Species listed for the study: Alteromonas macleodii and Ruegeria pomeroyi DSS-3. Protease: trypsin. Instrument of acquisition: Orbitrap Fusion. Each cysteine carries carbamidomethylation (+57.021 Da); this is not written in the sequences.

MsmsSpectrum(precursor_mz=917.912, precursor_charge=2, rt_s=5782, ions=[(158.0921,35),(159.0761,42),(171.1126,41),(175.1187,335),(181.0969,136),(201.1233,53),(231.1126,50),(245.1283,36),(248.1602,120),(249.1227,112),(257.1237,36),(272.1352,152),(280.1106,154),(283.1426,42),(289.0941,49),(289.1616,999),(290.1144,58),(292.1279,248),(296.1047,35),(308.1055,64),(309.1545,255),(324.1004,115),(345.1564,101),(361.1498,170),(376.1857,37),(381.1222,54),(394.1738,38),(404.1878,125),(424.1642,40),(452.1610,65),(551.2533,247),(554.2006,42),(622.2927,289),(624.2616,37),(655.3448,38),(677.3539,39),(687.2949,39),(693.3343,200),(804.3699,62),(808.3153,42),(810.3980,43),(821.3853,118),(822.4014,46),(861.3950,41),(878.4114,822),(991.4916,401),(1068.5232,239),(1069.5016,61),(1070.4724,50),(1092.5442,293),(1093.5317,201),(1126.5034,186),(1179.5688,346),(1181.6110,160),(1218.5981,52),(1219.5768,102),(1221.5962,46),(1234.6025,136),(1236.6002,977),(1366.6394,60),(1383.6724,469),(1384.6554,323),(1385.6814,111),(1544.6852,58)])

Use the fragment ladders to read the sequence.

The precursor has m/z 917.912 and charge 2+, which gives a neutral mass of 1833.809 Da.

Here is the y series, read from the C-terminus and starting from water plus a proton (19.018):
y1 175.1187: +156.1009 = R
y2 289.1616: +114.0429 = N
y3 404.1878: +115.0262 = D
y4 551.2533: +147.0655 = F
y5 622.2927: +71.0394 = A
y6 693.3343: +71.0416 = A
y7 821.3853: +128.0510 = Q
y8 878.4114: +57.0261 = G
y9 991.4916: +113.0802 = L/I
y10 1092.5442: +101.0526 = T
y11 1179.5688: +87.0246 = S
y12 1236.6002: +57.0314 = G
y13 1383.6724: +147.0722 = F
Mass difference, last y ion to MH+: 451.14 = a stretch that the mass alone does not identify

In the b series, reading runs from the N-terminus and begins at a proton (1.007):
b 292.1279: +291.1206 = a gap consistent with Q + Y
b 452.1610: +160.0331 = C(+57.02)

The steps fix <gap 291.1206>CFGSTLGQAAFDNR, where a mass stands for residues that they leave open. I and L are not distinguished.

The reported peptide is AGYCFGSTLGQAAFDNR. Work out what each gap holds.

AGY accounts for the 291.1206 gap (calc. 291.122).
Whole peptide: calculated 1833.810 Da, measured 1833.809.

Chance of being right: 99%
Peak assignments: y1-NH3 at 158.0921; internal LG at 171.1126; y1 at 175.1187; internal GQA at 257.1237; y2-NH3 at 272.1352; internal CF-CO at 280.1106; y2 at 289.1616; b3 at 292.1279; internal YC-CO at 296.1047; internal CF at 308.1055; internal YC at 324.1004; internal GYC at 381.1222; y3 at 404.1878; a4 at 424.1642; b4 at 452.1610; y4 at 551.2533; y5 at 622.2927; y6 at 693.3343; y7-NH3 at 804.3699; y7 at 821.3853; y8-NH3 at 861.3950; y8 at 878.4114; y9 at 991.4916; y10 at 1092.5442; y11 at 1179.5688; y12-H2O at 1218.5981; y12-NH3 at 1219.5768; y12 at 1236.6002; y13-NH3 at 1366.6394; y13 at 1383.6724